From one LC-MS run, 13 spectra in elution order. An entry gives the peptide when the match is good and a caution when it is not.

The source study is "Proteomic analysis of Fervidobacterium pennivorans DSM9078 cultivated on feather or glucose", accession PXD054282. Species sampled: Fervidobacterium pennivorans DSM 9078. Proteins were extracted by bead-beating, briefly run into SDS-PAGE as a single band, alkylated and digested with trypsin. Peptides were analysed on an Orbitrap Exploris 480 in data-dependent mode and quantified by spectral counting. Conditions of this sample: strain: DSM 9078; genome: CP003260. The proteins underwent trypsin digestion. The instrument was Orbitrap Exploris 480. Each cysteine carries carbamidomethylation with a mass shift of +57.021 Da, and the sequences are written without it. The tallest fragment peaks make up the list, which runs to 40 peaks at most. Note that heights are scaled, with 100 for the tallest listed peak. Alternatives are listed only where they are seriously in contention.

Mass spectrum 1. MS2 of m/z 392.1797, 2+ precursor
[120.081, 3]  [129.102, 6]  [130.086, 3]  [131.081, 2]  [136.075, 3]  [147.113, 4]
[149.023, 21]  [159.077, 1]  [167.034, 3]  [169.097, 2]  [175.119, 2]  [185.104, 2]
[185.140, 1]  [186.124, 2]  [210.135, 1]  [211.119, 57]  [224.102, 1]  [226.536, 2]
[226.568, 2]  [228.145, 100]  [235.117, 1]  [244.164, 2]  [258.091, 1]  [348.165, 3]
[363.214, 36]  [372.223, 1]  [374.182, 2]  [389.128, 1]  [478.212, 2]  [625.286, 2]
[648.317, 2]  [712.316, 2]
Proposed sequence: ASFDSEK
Confidence in the match: highly likely, 90%
Cleavages seen: 4 of 6
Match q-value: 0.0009
From protein: Large ribosomal subunit protein uL1 (rplA, H9UCM6)
Residues: 179-185
Ions assigned:
[120.081, 3] [Imm-F]  [129.102, 6] [y1-H2O+]  [130.086, 3] [y1-NH3+]  [131.081, 2] [a2+]  [136.075, 3] [?]  [147.113, 4] [y1+]
[149.023, 21] [?]  [159.077, 1] [b2+]  [167.034, 3] [?]  [169.097, 2] [?]  [175.119, 2] [?]  [185.104, 2] [?]
[185.140, 1] [?]  [186.124, 2] [?]  [210.135, 1] [?]  [211.119, 57] [?]  [224.102, 1] [?]  [226.536, 2] [?]
[226.568, 2] [?]  [228.145, 100] [?]  [235.117, 1] [?]  [244.164, 2] [?]  [258.091, 1] [?]  [348.165, 3] [?]
[363.214, 36] [?]  [372.223, 1] [?]  [374.182, 2] [?]  [389.128, 1] [?]  [478.212, 2] [y4+]  [625.286, 2] [y5+]
[648.317, 2] [?]  [712.316, 2] [y6+]

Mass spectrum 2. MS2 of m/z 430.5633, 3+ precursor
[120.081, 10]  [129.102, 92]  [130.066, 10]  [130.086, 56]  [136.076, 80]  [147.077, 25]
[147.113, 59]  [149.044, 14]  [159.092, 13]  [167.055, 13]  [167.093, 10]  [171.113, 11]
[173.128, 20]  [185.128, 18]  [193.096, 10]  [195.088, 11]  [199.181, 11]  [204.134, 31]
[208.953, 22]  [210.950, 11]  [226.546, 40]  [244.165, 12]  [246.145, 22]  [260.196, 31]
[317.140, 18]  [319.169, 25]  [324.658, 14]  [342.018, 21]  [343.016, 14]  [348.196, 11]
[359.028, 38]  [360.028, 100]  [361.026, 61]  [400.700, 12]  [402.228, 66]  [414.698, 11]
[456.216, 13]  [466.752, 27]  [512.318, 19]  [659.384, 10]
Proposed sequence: GHRQWYTTIK
Confidence in the match: highly likely, 90%
Cleavages seen: 4 of 9
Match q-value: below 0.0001
From protein: Large ribosomal subunit protein bL21 (rplU, H9U9R0)
Residues: 89-98
Ions assigned:
[120.081, 10] [?]  [129.102, 92] [y1-H2O+]  [130.066, 10] [?]  [130.086, 56] [y1-NH3+]  [136.076, 80] [Imm-Y]  [147.077, 25] [?]
[147.113, 59] [y1+]  [149.044, 14] [?]  [159.092, 13] [Imm-W]  [167.055, 13] [?]  [167.093, 10] [a2+]  [171.113, 11] [?]
[173.128, 20] [?]  [185.128, 18] [?]  [193.096, 10] [?]  [195.088, 11] [b2+]  [199.181, 11] [?]  [204.134, 31] [?]
[208.953, 22] [?]  [210.950, 11] [?]  [226.546, 40] [?]  [244.165, 12] [?]  [246.145, 22] [?]  [260.196, 31] [y2+]
[317.140, 18] [?]  [319.169, 25] [?]  [324.658, 14] [b5-NH3++]  [342.018, 21] [?]  [343.016, 14] [?]  [348.196, 11] [?]
[359.028, 38] [?]  [360.028, 100] [?]  [361.026, 61] [?]  [400.700, 12] [?]  [402.228, 66] [?]  [414.698, 11] [b6++]
[456.216, 13] [b7-H2O++]  [466.752, 27] [?]  [512.318, 19] [?]  [659.384, 10] [?]

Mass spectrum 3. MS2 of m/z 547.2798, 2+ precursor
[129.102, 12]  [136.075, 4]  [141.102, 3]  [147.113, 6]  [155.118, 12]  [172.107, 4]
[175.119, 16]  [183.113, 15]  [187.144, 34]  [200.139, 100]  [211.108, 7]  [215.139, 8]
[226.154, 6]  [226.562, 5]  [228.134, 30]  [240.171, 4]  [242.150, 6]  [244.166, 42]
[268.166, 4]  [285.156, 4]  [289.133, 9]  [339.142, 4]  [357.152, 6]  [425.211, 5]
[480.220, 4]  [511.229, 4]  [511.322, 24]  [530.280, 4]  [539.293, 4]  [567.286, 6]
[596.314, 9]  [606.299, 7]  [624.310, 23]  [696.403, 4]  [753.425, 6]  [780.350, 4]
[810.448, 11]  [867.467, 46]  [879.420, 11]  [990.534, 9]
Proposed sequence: TIVEENFNK
Confidence in the match: highly likely, 90%
Cleavages seen: 3 of 8
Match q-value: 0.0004
From protein: PLP-dependent enzyme possibly involved in cell wall biogenesis (Ferpe_0240, H9UA46)
Residues: 122-130
Ions assigned:
[129.102, 12] [y1-H2O+]  [136.075, 4] [?]  [141.102, 3] [?]  [147.113, 6] [y1+]  [155.118, 12] [?]  [172.107, 4] [?]
[175.119, 16] [?]  [183.113, 15] [?]  [187.144, 34] [a2+]  [200.139, 100] [?]  [211.108, 7] [?]  [215.139, 8] [b2+]
[226.154, 6] [?]  [226.562, 5] [?]  [228.134, 30] [?]  [240.171, 4] [?]  [242.150, 6] [?]  [244.166, 42] [?]
[268.166, 4] [?]  [285.156, 4] [?]  [289.133, 9] [?]  [339.142, 4] [?]  [357.152, 6] [?]  [425.211, 5] [?]
[480.220, 4] [?]  [511.229, 4] [?]  [511.322, 24] [?]  [530.280, 4] [?]  [539.293, 4] [?]  [567.286, 6] [?]
[596.314, 9] [?]  [606.299, 7] [?]  [624.310, 23] [?]  [696.403, 4] [?]  [753.425, 6] [?]  [780.350, 4] [y6+]
[810.448, 11] [?]  [867.467, 46] [?]  [879.420, 11] [y7+]  [990.534, 9] [?]
Further peaks fit a co-eluting peptide: NLGGGGGAPGIPK (2+), giving b2+ 228.134, y2+ 244.166, b3+ 285.156, y5+ 511.322, y8+ 696.403, y9+ 753.425, y10+ 810.448, y11+ 867.467

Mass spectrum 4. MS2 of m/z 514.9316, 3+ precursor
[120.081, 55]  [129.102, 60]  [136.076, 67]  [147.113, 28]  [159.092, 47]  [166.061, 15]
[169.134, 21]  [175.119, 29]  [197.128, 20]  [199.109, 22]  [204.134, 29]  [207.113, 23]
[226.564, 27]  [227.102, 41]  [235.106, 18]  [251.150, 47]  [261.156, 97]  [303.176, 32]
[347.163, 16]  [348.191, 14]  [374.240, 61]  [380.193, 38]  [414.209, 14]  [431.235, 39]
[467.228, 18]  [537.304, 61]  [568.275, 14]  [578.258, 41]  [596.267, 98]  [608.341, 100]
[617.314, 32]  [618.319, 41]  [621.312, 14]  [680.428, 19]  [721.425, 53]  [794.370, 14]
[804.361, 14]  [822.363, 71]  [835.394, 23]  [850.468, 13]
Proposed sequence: IHESEPELAYLGGK
Confidence in the match: almost certain, 99%
Cleavages seen: 12 of 13
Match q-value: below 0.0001
From protein: Glucose-6-phosphate isomerase (pgi, H9UDI4)
Residues: 343-356
Ions assigned:
[120.081, 55] [?]  [129.102, 60] [y1-H2O+]  [136.076, 67] [Imm-Y]  [147.113, 28] [y1+]  [159.092, 47] [?]  [166.061, 15] [?]
[169.134, 21] [?]  [175.119, 29] [?]  [197.128, 20] [?]  [199.109, 22] [internal EP-CO]  [204.134, 29] [y2+]  [207.113, 23] [internal AY-CO]
[226.564, 27] [?]  [227.102, 41] [internal EP]  [235.106, 18] [internal AY]  [251.150, 47] [b2+]  [261.156, 97] [y3+]  [303.176, 32] [?]
[347.163, 16] [b6++]  [348.191, 14] [internal LAY]  [374.240, 61] [y4+]  [380.193, 38] [b3+]  [414.209, 14] [?]  [431.235, 39] [?]
[467.228, 18] [b4+]  [537.304, 61] [y5+]  [568.275, 14] [a5+]  [578.258, 41] [b5-H2O+]  [596.267, 98] [b5+]  [608.341, 100] [y6+]
[617.314, 32] [?]  [618.319, 41] [?]  [621.312, 14] [?]  [680.428, 19] [?]  [721.425, 53] [y7+]  [794.370, 14] [a7+]
[804.361, 14] [?]  [822.363, 71] [b7+]  [835.394, 23] [?]  [850.468, 13] [y8+]

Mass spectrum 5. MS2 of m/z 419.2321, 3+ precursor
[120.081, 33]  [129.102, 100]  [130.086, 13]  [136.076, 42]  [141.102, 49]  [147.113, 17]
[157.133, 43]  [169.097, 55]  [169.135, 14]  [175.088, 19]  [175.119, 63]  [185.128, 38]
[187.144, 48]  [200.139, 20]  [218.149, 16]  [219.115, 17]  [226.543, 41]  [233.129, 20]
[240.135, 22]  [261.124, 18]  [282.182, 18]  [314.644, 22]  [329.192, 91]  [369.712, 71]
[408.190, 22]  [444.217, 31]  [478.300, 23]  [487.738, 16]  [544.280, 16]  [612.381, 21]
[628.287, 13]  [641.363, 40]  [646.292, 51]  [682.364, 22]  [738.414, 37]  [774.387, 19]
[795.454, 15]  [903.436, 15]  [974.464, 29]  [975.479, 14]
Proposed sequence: TIM[+15.9949]VLDAAIHR
Confidence in the match: highly likely, 90%
Cleavages seen: 3 of 10
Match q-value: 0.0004
From protein: Flagellin (Ferpe_1849, H9UEF6)
Residues: 301-311
Ions assigned:
[120.081, 33] [?]  [129.102, 100] [?]  [130.086, 13] [?]  [136.076, 42] [?]  [141.102, 49] [?]  [147.113, 17] [?]
[157.133, 43] [?]  [169.097, 55] [?]  [169.135, 14] [?]  [175.088, 19] [?]  [175.119, 63] [y1+]  [185.128, 38] [?]
[187.144, 48] [a2+]  [200.139, 20] [?]  [218.149, 16] [?]  [219.115, 17] [?]  [226.543, 41] [?]  [233.129, 20] [?]
[240.135, 22] [?]  [261.124, 18] [?]  [282.182, 18] [?]  [314.644, 22] [?]  [329.192, 91] [?]  [369.712, 71] [?]
[408.190, 22] [?]  [444.217, 31] [?]  [478.300, 23] [?]  [487.738, 16] [?]  [544.280, 16] [?]  [612.381, 21] [?]
[628.287, 13] [?]  [641.363, 40] [?]  [646.292, 51] [?]  [682.364, 22] [y6+]  [738.414, 37] [?]  [774.387, 19] [?]
[795.454, 15] [y7+]  [903.436, 15] [?]  [974.464, 29] [?]  [975.479, 14] [?]

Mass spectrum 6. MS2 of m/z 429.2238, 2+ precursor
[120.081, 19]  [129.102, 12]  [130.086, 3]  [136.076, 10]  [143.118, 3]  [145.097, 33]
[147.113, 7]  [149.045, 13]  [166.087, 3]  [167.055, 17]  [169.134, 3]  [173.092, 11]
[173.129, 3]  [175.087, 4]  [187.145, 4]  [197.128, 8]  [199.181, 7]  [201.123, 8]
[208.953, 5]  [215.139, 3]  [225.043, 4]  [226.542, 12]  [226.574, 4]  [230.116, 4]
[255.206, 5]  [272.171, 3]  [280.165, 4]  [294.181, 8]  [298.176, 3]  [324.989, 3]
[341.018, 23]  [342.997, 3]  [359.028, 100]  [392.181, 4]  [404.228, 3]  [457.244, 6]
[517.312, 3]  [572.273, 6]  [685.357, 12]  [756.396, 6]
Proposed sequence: TALDYFK
Confidence in the match: almost certain, 99%
Cleavages seen: 6 of 6
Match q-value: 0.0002
From protein: 5'-nucleotidase/2',3'-cyclic phosphodiesterase-like hydrolase (Ferpe_0915, H9UBY3)
Residues: 306-312
Ions assigned:
[120.081, 19] [Imm-F]  [129.102, 12] [y1-H2O+]  [130.086, 3] [y1-NH3+]  [136.076, 10] [Imm-Y]  [143.118, 3] [?]  [145.097, 33] [a2+]
[147.113, 7] [y1+]  [149.045, 13] [?]  [166.087, 3] [?]  [167.055, 17] [?]  [169.134, 3] [?]  [173.092, 11] [b2+]
[173.129, 3] [?]  [175.087, 4] [?]  [187.145, 4] [?]  [197.128, 8] [?]  [199.181, 7] [?]  [201.123, 8] [?]
[208.953, 5] [?]  [215.139, 3] [?]  [225.043, 4] [?]  [226.542, 12] [?]  [226.574, 4] [?]  [230.116, 4] [?]
[255.206, 5] [?]  [272.171, 3] [?]  [280.165, 4] [?]  [294.181, 8] [y2+]  [298.176, 3] [?]  [324.989, 3] [?]
[341.018, 23] [?]  [342.997, 3] [?]  [359.028, 100] [?]  [392.181, 4] [internal LDY]  [404.228, 3] [?]  [457.244, 6] [y3+]
[517.312, 3] [?]  [572.273, 6] [y4+]  [685.357, 12] [y5+]  [756.396, 6] [y6+]

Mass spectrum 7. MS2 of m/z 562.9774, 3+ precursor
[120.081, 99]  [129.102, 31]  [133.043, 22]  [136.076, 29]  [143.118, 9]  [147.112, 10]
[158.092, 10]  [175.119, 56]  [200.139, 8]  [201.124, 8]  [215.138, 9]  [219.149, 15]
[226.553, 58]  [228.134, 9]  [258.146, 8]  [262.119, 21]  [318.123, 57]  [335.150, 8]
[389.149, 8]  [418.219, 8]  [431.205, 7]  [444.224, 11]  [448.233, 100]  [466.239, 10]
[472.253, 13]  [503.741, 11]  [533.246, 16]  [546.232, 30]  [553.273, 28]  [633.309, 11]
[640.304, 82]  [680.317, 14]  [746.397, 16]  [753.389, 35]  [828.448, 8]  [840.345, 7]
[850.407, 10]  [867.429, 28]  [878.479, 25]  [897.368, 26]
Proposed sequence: IEQKTDLLIDEIEK
Confidence in the match: highly likely, 90%
Cleavages seen: 4 of 13
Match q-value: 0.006
From protein: DUF155 domain-containing protein (Ferpe_0916, H9UBY4)
Residues: 132-145
Ions assigned:
[120.081, 99] [?]  [129.102, 31] [y1-H2O+]  [133.043, 22] [?]  [136.076, 29] [?]  [143.118, 9] [?]  [147.112, 10] [y1+]
[158.092, 10] [?]  [175.119, 56] [?]  [200.139, 8] [?]  [201.124, 8] [?]  [215.138, 9] [a2+]  [219.149, 15] [?]
[226.553, 58] [?]  [228.134, 9] [?]  [258.146, 8] [y2-H2O+]  [262.119, 21] [?]  [318.123, 57] [?]  [335.150, 8] [?]
[389.149, 8] [?]  [418.219, 8] [?]  [431.205, 7] [?]  [444.224, 11] [?]  [448.233, 100] [?]  [466.239, 10] [?]
[472.253, 13] [?]  [503.741, 11] [?]  [533.246, 16] [?]  [546.232, 30] [?]  [553.273, 28] [?]  [633.309, 11] [y5+]
[640.304, 82] [?]  [680.317, 14] [?]  [746.397, 16] [y6+]  [753.389, 35] [?]  [828.448, 8] [b7+]  [840.345, 7] [?]
[850.407, 10] [?]  [867.429, 28] [?]  [878.479, 25] [?]  [897.368, 26] [?]

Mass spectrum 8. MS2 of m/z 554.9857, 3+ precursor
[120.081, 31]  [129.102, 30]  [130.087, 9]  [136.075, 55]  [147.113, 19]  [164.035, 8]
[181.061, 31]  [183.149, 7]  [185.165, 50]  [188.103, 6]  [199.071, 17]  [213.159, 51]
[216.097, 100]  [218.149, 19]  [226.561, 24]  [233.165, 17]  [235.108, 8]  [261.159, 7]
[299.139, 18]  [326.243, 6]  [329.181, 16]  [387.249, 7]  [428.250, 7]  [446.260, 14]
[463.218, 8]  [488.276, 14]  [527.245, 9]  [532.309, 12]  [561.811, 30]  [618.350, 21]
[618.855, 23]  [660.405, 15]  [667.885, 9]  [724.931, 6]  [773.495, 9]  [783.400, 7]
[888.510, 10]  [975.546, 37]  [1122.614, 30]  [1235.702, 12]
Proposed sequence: SQLVIFSDIKNTVAK
Confidence in the match: almost certain, 99%
Cleavages seen: 11 of 14
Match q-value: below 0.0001
From protein: Uncharacterized protein (Ferpe_1544, H9UDL8)
Residues: 11-25
Ions assigned:
[120.081, 31] [Imm-F]  [129.102, 30] [y1-H2O+]  [130.087, 9] [y1-NH3+]  [136.075, 55] [?]  [147.113, 19] [y1+]  [164.035, 8] [?]
[181.061, 31] [?]  [183.149, 7] [?]  [185.165, 50] [internal LV-CO]  [188.103, 6] [a2+]  [199.071, 17] [b2-NH3+]  [213.159, 51] [internal LV]
[216.097, 100] [b2+]  [218.149, 19] [y2+]  [226.561, 24] [?]  [233.165, 17] [internal IF-CO]  [235.108, 8] [internal FS]  [261.159, 7] [internal IF]
[299.139, 18] [?]  [326.243, 6] [internal LVI]  [329.181, 16] [b3+]  [387.249, 7] [y7++]  [428.250, 7] [b4+]  [446.260, 14] [?]
[463.218, 8] [internal IFSD]  [488.276, 14] [y9++]  [527.245, 9] [?]  [532.309, 12] [y5+]  [561.811, 30] [y10++]  [618.350, 21] [y11++]
[618.855, 23] [y11++ isotope]  [660.405, 15] [y6+]  [667.885, 9] [y12++]  [724.931, 6] [?]  [773.495, 9] [?]  [783.400, 7] [?]
[888.510, 10] [y8+]  [975.546, 37] [y9+]  [1122.614, 30] [y10+]  [1235.702, 12] [y11+]

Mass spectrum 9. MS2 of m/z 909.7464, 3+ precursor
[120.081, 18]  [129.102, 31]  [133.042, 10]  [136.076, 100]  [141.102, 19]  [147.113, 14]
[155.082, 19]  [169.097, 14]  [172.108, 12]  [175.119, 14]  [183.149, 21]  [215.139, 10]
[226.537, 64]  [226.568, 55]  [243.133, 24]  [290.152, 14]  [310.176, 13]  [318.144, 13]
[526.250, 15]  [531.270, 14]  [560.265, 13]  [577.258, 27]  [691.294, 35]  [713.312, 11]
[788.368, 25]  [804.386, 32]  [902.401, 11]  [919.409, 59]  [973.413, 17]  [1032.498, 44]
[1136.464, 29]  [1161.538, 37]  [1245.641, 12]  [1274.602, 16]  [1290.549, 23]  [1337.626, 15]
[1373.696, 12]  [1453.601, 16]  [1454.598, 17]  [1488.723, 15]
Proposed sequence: TKYGCFTDYPGYLEIDLNSNNDK
Confidence in the match: almost certain, 99%
Cleavages seen: 11 of 22
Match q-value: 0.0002
From protein: Family 31 glycosyl hydrolase, alpha-glucosidase (Ferpe_1831, H9UED9)
Residues: 115-137
Ions assigned:
[120.081, 18] [Imm-F]  [129.102, 31] [y1-H2O+]  [133.042, 10] [Imm-C(cam)]  [136.076, 100] [Imm-Y]  [141.102, 19] [?]  [147.113, 14] [y1+]
[155.082, 19] [internal PG]  [169.097, 14] [?]  [172.108, 12] [?]  [175.119, 14] [?]  [183.149, 21] [?]  [215.139, 10] [internal LE-CO]
[226.537, 64] [?]  [226.568, 55] [?]  [243.133, 24] [internal LE]  [290.152, 14] [?]  [310.176, 13] [?]  [318.144, 13] [internal YPG]
[526.250, 15] [?]  [531.270, 14] [?]  [560.265, 13] [?]  [577.258, 27] [y5+]  [691.294, 35] [y6+]  [713.312, 11] [?]
[788.368, 25] [?]  [804.386, 32] [y7+]  [902.401, 11] [y8-NH3+]  [919.409, 59] [y8+]  [973.413, 17] [b8+]  [1032.498, 44] [y9+]
[1136.464, 29] [b9+]  [1161.538, 37] [y10+]  [1245.641, 12] [?]  [1274.602, 16] [y11+]  [1290.549, 23] [b11+]  [1337.626, 15] [?]
[1373.696, 12] [?]  [1453.601, 16] [b12+]  [1454.598, 17] [b12+ isotope]  [1488.723, 15] [?]
Further peaks fit a co-eluting peptide: APYDGAGSLTVYVTDYK (2+), giving b2+ 169.097, y2+ 310.176, y4+ 526.250, y11+ 1245.641, y13+ 1373.696, y14+ 1488.723

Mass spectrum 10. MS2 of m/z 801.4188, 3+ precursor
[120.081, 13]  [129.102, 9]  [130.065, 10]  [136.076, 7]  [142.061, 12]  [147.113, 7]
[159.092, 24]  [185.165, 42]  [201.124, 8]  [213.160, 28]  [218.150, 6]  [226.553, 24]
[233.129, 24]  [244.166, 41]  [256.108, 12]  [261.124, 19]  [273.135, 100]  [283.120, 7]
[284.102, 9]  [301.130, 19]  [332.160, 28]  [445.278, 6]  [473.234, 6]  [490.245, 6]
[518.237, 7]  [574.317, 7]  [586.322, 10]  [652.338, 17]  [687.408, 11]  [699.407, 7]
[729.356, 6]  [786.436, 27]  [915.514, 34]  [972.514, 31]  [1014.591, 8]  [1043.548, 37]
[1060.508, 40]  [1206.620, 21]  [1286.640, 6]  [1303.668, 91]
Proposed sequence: VIFTTYSETSTGTVIDLENIAK
Confidence in the match: highly likely, 90%
Cleavages seen: 8 of 21
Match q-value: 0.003
From protein: Serine-pyruvate aminotransferase/archaeal aspartate aminotransferase (Ferpe_0342, H9UAE0)
Residues: 132-153
Ions assigned:
[120.081, 13] [Imm-F]  [129.102, 9] [y1-H2O+]  [130.065, 10] [?]  [136.076, 7] [Imm-Y]  [142.061, 12] [?]  [147.113, 7] [y1+]
[159.092, 24] [?]  [185.165, 42] [a2+]  [201.124, 8] [y2-NH3+]  [213.160, 28] [b2+]  [218.150, 6] [y2+]  [226.553, 24] [?]
[233.129, 24] [?]  [244.166, 41] [?]  [256.108, 12] [?]  [261.124, 19] [?]  [273.135, 100] [?]  [283.120, 7] [?]
[284.102, 9] [?]  [301.130, 19] [?]  [332.160, 28] [?]  [445.278, 6] [y4+]  [473.234, 6] [?]  [490.245, 6] [?]
[518.237, 7] [?]  [574.317, 7] [y5+]  [586.322, 10] [?]  [652.338, 17] [?]  [687.408, 11] [y6+]  [699.407, 7] [?]
[729.356, 6] [?]  [786.436, 27] [?]  [915.514, 34] [y8+]  [972.514, 31] [?]  [1014.591, 8] [y9+]  [1043.548, 37] [?]
[1060.508, 40] [?]  [1206.620, 21] [?]  [1286.640, 6] [?]  [1303.668, 91] [?]
Further peaks fit a co-eluting peptide: NWPYAWSLLNDPK (2+), giving y2+ 244.166, b2+ 301.130, y4+ 473.234, y5+ 586.322, y6+ 699.407, y7+ 786.436, y8+ 972.514, y9+ 1043.548, y10+ 1206.620, y11+ 1303.668

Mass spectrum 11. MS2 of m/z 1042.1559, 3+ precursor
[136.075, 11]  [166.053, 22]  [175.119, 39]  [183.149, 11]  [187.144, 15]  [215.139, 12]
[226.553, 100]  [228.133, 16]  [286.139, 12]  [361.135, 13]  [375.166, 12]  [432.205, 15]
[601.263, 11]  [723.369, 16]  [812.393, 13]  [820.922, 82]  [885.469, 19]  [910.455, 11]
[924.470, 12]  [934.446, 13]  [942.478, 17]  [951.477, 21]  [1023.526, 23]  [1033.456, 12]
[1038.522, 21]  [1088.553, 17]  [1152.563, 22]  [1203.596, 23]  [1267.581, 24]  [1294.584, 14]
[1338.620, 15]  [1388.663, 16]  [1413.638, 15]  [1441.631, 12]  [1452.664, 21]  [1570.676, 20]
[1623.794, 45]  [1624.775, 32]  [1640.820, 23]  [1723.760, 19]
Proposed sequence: AENSYYAYVGGLIGDVNADNSSTNTM[+15.9949]IIR
Confidence in the match: highly likely, 90%
Cleavages seen: 8 of 28
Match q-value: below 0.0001
From protein: GLUG motif-containing protein (Ferpe_1998, H9UEV3)
Residues: 591-619
Ions assigned:
[136.075, 11] [Imm-Y]  [166.053, 22] [?]  [175.119, 39] [y1+]  [183.149, 11] [?]  [187.144, 15] [?]  [215.139, 12] [?]
[226.553, 100] [?]  [228.133, 16] [internal GGL]  [286.139, 12] [internal IGD]  [361.135, 13] [?]  [375.166, 12] [?]  [432.205, 15] [?]
[601.263, 11] [?]  [723.369, 16] [?]  [812.393, 13] [?]  [820.922, 82] [?]  [885.469, 19] [?]  [910.455, 11] [?]
[924.470, 12] [?]  [934.446, 13] [y8-NH3+]  [942.478, 17] [?]  [951.477, 21] [y8+]  [1023.526, 23] [?]  [1033.456, 12] [?]
[1038.522, 21] [y9+]  [1088.553, 17] [?]  [1152.563, 22] [y10+]  [1203.596, 23] [?]  [1267.581, 24] [y11+]  [1294.584, 14] [?]
[1338.620, 15] [y12+]  [1388.663, 16] [y13-CH4SO+]  [1413.638, 15] [?]  [1441.631, 12] [b14-NH3+]  [1452.664, 21] [y13+]  [1570.676, 20] [?]
[1623.794, 45] [?]  [1624.775, 32] [?]  [1640.820, 23] [?]  [1723.760, 19] [y16+]

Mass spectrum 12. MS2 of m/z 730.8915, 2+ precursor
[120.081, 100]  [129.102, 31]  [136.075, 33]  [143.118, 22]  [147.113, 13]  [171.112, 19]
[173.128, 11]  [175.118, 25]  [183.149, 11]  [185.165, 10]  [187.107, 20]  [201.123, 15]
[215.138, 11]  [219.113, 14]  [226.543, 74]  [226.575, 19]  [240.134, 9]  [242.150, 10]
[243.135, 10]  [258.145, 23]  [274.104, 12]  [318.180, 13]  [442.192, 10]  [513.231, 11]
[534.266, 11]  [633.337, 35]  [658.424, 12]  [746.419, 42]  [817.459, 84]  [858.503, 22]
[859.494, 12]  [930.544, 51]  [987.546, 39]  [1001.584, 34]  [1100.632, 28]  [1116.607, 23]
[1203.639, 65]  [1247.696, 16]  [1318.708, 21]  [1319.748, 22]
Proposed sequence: SGISDALAIVEMVR
Confidence in the match: almost certain, 99%
Cleavages seen: 9 of 13
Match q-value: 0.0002
From protein: Dipeptide epimerase (Ferpe_2005, H9UEW0)
Residues: 269-282
Ions assigned:
[120.081, 100] [?]  [129.102, 31] [?]  [136.075, 33] [?]  [143.118, 22] [internal GI-CO]  [147.113, 13] [?]  [171.112, 19] [internal GI]
[173.128, 11] [internal IS-CO]  [175.118, 25] [y1+]  [183.149, 11] [?]  [185.165, 10] [?]  [187.107, 20] [?]  [201.123, 15] [internal IS]
[215.138, 11] [?]  [219.113, 14] [?]  [226.543, 74] [?]  [226.575, 19] [?]  [240.134, 9] [b3-H2O+]  [242.150, 10] [?]
[243.135, 10] [?]  [258.145, 23] [b3+]  [274.104, 12] [internal SDA]  [318.180, 13] [?]  [442.192, 10] [b5-H2O+]  [513.231, 11] [b6-H2O+]
[534.266, 11] [y4+]  [633.337, 35] [y5+]  [658.424, 12] [?]  [746.419, 42] [y6+]  [817.459, 84] [y7+]  [858.503, 22] [?]
[859.494, 12] [?]  [930.544, 51] [y8+]  [987.546, 39] [?]  [1001.584, 34] [y9+]  [1100.632, 28] [?]  [1116.607, 23] [y10+]
[1203.639, 65] [y11+]  [1247.696, 16] [?]  [1318.708, 21] [?]  [1319.748, 22] [?]

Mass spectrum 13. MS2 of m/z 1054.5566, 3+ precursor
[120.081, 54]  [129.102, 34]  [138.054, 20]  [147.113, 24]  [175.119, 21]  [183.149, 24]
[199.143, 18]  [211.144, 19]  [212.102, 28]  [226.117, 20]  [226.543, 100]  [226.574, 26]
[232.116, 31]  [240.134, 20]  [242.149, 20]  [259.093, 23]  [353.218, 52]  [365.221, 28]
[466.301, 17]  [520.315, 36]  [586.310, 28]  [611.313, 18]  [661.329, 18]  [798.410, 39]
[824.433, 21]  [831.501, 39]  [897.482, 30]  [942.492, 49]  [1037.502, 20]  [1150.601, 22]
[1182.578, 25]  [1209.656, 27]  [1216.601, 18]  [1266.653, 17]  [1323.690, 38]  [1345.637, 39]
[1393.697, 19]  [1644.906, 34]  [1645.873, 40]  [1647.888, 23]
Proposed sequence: FGADIVVGEGQALGVTPNLGGPGIGFFTTLEK
Confidence in the match: about even, 60%
Ions assigned:
[120.081, 54] [Imm-F]  [129.102, 34] [y1-H2O+]  [138.054, 20] [?]  [147.113, 24] [y1+]  [175.119, 21] [?]  [183.149, 24] [?]
[199.143, 18] [?]  [211.144, 19] [?]  [212.102, 28] [internal GGP]  [226.117, 20] [?]  [226.543, 100] [?]  [226.574, 26] [?]
[232.116, 31] [?]  [240.134, 20] [?]  [242.149, 20] [internal ALG]  [259.093, 23] [?]  [353.218, 52] [?]  [365.221, 28] [?]
[466.301, 17] [?]  [520.315, 36] [?]  [586.310, 28] [?]  [611.313, 18] [?]  [661.329, 18] [?]  [798.410, 39] [?]
[824.433, 21] [y16++]  [831.501, 39] [?]  [897.482, 30] [?]  [942.492, 49] [y8+]  [1037.502, 20] [?]  [1150.601, 22] [?]
[1182.578, 25] [?]  [1209.656, 27] [y11+]  [1216.601, 18] [?]  [1266.653, 17] [y12+]  [1323.690, 38] [y13+]  [1345.637, 39] [?]
[1393.697, 19] [?]  [1644.906, 34] [?]  [1645.873, 40] [?]  [1647.888, 23] [y16+]